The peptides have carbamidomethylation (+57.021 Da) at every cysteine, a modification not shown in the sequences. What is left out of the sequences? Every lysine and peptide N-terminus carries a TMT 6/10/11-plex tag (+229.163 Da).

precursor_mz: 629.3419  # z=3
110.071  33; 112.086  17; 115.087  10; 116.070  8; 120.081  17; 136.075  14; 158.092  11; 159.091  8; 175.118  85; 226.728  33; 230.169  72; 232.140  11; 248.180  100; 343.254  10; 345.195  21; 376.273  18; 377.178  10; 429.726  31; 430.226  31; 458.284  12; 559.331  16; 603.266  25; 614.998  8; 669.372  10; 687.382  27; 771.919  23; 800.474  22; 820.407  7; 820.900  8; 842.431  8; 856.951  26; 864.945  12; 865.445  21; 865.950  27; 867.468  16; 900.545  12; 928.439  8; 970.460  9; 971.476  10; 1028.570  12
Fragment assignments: y1 (175.118), y3 (377.178), y5 (603.266), y7^2 (429.726), b1 (345.195), b2 (458.284), b3 (559.331), b4 (687.382), b5 (800.474), b7 (1028.570), y1-NH3 (158.092), y8-NH3 (970.460), b4-H2O (669.372), imm R-NH3 (112.086), cleaved tag (230.169), y7^2 M+1 (430.226), y8-NH3 M+1 (971.476)
What it could be:
1) DITQLVEVRPESDR (prob. 0.99)
Molecular formula: C77[13C]4H137N22[15N]O28; Calculated mass: 1885.0108 Da; Precursor mass error: -3.7 ppm; Backbone bonds with an ion: 9 of 13; Order not shown by the fragments: V6-E7, V8-R9, P10-E11, S12-D13

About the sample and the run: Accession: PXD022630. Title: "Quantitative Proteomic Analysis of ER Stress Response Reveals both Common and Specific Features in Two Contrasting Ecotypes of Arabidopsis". Sample organism: Arabidopsis thaliana. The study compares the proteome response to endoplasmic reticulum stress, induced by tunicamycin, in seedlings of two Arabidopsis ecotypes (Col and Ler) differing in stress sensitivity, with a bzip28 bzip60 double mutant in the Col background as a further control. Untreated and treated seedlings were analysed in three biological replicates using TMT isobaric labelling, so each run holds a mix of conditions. Recorded for this sample: material: whole seedlings. The peptides come from proteins digested with trypsin. Instrument and fragmentation method: Q Exactive, HCD.